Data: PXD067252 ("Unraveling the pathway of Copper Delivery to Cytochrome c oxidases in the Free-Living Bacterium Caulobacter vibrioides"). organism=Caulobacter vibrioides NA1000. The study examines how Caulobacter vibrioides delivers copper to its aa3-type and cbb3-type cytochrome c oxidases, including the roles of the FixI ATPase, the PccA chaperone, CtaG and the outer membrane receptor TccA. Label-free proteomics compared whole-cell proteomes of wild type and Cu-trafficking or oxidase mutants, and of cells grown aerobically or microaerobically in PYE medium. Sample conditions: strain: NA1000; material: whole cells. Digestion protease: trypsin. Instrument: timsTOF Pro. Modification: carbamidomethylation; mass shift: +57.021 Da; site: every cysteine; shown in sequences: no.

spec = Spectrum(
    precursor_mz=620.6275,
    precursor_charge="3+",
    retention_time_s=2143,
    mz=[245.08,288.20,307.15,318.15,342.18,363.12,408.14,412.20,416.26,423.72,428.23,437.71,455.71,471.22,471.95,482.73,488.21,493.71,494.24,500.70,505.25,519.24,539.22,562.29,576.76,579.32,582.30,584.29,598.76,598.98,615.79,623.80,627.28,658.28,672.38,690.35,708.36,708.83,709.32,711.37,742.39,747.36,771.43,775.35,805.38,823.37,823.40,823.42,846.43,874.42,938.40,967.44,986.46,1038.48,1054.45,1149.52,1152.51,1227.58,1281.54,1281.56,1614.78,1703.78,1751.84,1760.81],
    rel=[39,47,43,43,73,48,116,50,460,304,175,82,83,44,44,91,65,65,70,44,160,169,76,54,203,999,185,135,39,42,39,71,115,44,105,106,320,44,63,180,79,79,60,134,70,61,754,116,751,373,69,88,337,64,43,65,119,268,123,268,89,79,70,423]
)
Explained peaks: 245.08: internal DE | 288.20: y2 | 408.14: internal YDE | 412.20: y7(2+) | 416.26: y4 | 428.23: b4 | 437.71: b7(2+) | 519.24: b8(2+) | 576.76: b9(2+) | 579.32: y5 | 623.80: y10(2+) | 690.35: y6-18 | 708.36: y6 | 711.37: b6 | 805.38: y7-18 | 823.40: y7 | 846.43: a7 | 874.42: b7 | 986.46: y8 | 1149.52: y9 | 1152.51: b9 | 1281.56: b10 | 1703.78: y13 | 1760.81: y14
Potential peptides: {"VGDRWPYYDEYGALR": "near certain"}
Mods: none; Chemical formula: C86H118N22O25; Precursor error: -1.7 ppm; Share of listed intensity explained: 64%; Bond coverage: 11 of 14; Protein: Glucose-6-phosphate 1-dehydrogenase (zwf, A0A0H3C940); Protein positions: 219-233; Species: Caulobacter vibrioides